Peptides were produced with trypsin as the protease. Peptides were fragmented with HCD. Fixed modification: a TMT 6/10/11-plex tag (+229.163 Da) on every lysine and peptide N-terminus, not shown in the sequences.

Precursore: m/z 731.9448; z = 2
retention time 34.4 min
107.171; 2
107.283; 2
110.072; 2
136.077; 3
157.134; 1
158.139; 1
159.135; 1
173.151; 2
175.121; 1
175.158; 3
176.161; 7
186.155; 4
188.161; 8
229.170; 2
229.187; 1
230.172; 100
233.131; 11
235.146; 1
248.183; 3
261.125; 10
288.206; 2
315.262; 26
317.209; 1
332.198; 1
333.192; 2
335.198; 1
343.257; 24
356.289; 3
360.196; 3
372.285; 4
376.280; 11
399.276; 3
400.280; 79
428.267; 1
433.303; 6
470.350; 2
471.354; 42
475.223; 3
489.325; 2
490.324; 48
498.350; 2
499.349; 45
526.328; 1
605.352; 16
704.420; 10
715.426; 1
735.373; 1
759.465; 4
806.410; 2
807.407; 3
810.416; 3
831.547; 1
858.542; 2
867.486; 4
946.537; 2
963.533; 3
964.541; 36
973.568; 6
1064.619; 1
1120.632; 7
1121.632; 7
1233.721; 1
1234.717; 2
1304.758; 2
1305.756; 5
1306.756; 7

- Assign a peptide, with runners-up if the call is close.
  IGVPYVDGGK
Confidence in the match: 99%

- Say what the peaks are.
  376.28 y(1), 433.30 y(2), 490.32 y(3), 605.35 y(4), 704.42 y(5), 867.49 y(6), 964.54 y(7), 1120.63 y(9), 343.26 b(1), 400.28 b(2), 499.35 b(3), 759.47 b(5), 858.54 b(6), 973.57 b(7), 946.54 y(7)-H2O, 315.26 a(1), 372.29 a(2), 471.35 a(3), 233.13 internal PY-CO, 261.13 internal PY, 360.20 internal VPY, 475.22 internal PYVD, 136.08 imm. Y, 230.17 cleaved tag, 1121.63 y(9) 13C

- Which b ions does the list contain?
  b1, b2, b3, b5, b6 and b7.

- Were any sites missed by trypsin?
  The peptide contains none.

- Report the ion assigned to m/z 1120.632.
  What appears at m/z 1120.632 is y(9), namely the last 9 residues (GVPYVDGGK), charge 1+.